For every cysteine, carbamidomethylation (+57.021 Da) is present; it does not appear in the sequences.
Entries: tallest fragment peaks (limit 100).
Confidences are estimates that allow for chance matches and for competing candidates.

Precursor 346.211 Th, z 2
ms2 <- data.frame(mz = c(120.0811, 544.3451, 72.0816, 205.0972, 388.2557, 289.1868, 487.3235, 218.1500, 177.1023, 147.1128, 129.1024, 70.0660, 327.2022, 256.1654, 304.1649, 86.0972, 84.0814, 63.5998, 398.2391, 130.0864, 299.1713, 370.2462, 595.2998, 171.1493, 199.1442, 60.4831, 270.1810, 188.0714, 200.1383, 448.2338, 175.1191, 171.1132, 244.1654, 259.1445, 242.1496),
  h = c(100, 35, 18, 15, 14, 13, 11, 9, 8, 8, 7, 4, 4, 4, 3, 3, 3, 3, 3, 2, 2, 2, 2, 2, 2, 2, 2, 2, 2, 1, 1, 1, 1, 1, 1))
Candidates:
1) FGVVAAK (confidence 99%)
Matched intensity: 92%
Cleavages seen: 6 of 6
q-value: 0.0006
Measured neutral mass: 690.407 Da
Peak assignments: y1+ = 147.1128; y2+ = 218.1500; y3+ = 289.1868; y4+ = 388.2557; y5+ = 487.3235; y5++ = 244.1654; y6+ = 544.3451; b2+ = 205.0972; b3+ = 304.1649; y1-H2O+ = 129.1024; y1-NH3+ = 130.0864; y2-H2O+ = 200.1383; y4-H2O+ = 370.2462; a2+ = 177.1023; int. VA = 171.1132; int. VV-CO = 171.1493; int. VV = 199.1442; int. VAA = 242.1496; int. GVV = 256.1654; int. VVA = 270.1810; int. GVVA = 327.2022; imm. V = 72.0816; imm. K-NH3 = 84.0814; imm. F = 120.0811

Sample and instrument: The digesting enzyme was trypsin. MS instrument: Q Exactive | fragmentation: HCD.